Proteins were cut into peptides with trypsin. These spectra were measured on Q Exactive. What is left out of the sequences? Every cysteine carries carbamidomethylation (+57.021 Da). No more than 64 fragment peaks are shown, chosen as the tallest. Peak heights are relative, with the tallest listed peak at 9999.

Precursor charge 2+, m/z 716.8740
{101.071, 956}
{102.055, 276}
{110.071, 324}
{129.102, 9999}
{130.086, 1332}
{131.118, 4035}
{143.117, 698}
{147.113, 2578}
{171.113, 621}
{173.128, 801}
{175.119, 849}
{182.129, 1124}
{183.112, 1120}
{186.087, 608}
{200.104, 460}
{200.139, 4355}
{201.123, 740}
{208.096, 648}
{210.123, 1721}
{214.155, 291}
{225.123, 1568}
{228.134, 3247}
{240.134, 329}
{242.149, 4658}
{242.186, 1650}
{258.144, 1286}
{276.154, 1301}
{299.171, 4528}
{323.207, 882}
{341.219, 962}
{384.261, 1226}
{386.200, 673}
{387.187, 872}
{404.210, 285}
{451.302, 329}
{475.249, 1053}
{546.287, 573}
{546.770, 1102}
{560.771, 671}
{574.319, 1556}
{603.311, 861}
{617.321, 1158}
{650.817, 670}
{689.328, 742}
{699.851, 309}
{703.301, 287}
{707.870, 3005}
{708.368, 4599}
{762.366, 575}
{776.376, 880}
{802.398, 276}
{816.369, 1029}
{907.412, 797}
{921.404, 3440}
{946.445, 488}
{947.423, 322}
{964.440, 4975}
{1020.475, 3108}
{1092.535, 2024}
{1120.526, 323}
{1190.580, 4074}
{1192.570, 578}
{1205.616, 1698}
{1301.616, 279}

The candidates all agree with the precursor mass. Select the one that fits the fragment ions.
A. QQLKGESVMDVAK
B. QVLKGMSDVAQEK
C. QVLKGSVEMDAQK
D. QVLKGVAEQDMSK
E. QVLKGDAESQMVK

B, which is QVLKGMSDVAQEK.

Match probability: 99%
Peak assignments:
101.071 a1
102.055 imm. E
129.102 y1-H2O
130.086 y1-NH3
143.117 int. VA-CO
147.113 y1
171.113 int. VA
200.104 int. AQ
200.139 a2
210.123 b2-H2O
228.134 b2
242.186 int. LK
258.144 y2-H2O
276.154 y2
299.171 int. VAQ
323.207 b3-H2O
341.219 b3
386.200 y3-H2O
387.187 y3-NH3
404.210 y3
451.302 b4-H2O
475.249 y4
546.770 y10²⁺
574.319 y5
603.311 y11²⁺
707.870 precursor-H2O²⁺
708.368 precursor-NH3²⁺
776.376 y7
907.412 y8
947.423 y9-NH3
964.440 y9
1092.535 y10
1205.616 y11